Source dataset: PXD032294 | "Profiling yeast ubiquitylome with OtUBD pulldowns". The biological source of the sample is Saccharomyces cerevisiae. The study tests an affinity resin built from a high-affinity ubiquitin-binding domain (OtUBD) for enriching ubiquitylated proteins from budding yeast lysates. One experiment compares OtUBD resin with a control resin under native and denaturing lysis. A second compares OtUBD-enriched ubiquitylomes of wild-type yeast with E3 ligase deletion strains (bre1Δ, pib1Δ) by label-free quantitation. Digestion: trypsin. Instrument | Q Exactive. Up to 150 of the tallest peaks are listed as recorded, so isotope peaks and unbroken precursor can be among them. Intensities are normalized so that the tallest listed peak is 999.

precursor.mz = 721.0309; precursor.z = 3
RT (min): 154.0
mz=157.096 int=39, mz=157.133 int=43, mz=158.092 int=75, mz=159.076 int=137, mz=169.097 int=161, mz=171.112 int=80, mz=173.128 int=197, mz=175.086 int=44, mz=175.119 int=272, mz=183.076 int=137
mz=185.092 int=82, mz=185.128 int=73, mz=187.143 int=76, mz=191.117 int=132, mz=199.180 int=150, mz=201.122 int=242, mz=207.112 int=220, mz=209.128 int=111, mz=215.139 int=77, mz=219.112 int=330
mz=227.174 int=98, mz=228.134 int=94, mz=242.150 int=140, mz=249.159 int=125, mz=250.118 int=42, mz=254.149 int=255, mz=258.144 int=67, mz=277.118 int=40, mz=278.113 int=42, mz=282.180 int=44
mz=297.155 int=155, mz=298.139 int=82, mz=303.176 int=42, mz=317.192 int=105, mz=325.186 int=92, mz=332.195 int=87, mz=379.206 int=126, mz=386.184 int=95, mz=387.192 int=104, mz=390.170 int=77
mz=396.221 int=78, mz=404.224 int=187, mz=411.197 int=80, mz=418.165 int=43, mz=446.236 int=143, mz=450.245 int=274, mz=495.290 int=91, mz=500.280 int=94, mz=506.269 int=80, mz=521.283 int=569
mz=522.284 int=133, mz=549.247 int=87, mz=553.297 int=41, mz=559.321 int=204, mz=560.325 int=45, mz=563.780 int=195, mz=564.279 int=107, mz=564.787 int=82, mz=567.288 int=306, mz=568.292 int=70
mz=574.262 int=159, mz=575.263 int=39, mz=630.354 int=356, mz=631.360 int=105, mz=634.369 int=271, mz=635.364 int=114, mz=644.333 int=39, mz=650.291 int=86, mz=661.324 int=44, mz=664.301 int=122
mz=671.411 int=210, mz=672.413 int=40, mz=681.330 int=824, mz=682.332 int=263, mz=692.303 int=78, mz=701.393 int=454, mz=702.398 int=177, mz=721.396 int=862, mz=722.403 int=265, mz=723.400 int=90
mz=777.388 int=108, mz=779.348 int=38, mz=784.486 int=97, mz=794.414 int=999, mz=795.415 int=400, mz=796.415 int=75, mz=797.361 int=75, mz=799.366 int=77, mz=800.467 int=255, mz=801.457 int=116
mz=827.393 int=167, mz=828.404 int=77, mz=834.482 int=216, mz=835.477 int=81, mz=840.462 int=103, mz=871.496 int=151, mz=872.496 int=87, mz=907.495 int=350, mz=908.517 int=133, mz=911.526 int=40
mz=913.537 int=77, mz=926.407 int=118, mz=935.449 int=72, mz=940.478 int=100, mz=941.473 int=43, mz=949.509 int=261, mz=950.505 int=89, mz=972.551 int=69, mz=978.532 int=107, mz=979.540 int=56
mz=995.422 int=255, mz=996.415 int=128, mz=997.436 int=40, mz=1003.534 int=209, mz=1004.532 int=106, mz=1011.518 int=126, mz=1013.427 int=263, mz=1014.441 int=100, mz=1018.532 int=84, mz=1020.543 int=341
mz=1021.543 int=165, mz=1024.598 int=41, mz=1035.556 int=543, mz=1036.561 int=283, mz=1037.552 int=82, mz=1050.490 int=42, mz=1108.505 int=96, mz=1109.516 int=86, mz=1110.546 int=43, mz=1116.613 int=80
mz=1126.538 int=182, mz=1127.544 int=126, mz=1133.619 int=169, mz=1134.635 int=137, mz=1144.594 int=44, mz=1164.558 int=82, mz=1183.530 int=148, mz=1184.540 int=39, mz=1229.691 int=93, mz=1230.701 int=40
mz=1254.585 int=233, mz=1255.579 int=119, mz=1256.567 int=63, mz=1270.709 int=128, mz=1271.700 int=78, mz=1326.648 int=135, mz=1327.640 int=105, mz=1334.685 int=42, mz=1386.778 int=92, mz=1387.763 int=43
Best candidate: FTHYTFESIGAILNYTQR
Reliability: 99%
Alternative assignments: n/a
Modifications: none | Calculated mass: 2160.0640 Da | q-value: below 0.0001 | Organism: Saccharomyces cerevisiae | Observed mass: 2160.071 Da | Order taken from the database: F1-H3
Fragment ions: y1-NH3 at 158.09, y1 at 175.12, IGA internal at 242.15, SIG internal at 258.14, y2 at 303.18, b3 at 386.18, y3-NH3 at 387.19, y3 at 404.22, b4 at 549.25, y4 at 567.29, y4 isotope at 568.29, b5 at 650.29, y5-NH3 at 664.30, y5 at 681.33, y5 isotope at 682.33, y6-NH3 at 777.39, b6-H2O at 779.35, y6 at 794.41, y6 isotope at 795.42, y6 2nd isotope at 796.42, b6 at 797.36, y7 at 907.50, b7 at 926.41, y8 at 978.53, y8 isotope at 979.54, b8-H2O at 995.42, b8 at 1013.43, y9-NH3 at 1018.53, y9 at 1035.56, y9 isotope at 1036.56, b9-H2O at 1108.51, b9-H2O isotope at 1109.52, b10 at 1183.53, b10 isotope at 1184.54, b11 at 1254.59, b11 isotope at 1255.58